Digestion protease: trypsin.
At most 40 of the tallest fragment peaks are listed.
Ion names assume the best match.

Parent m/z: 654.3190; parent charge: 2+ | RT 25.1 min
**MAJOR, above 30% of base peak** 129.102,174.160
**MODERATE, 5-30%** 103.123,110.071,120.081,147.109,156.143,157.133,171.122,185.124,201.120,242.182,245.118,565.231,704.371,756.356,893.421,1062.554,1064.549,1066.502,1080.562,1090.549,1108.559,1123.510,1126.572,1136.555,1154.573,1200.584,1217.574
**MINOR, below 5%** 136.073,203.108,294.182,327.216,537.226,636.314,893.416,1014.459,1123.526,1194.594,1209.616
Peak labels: 294.18 y2 +FK; 756.36 y6; 893.42 y7 +H; 1123.51 y9 +TE; 1014.46 b9; 129.10 y1-H2O; 157.13 a2; 110.07 immonium H; 120.08 immonium F
Call: AITEHFADEFK
Estimated confidence: moderate
Measured neutral mass: 1306.623 Da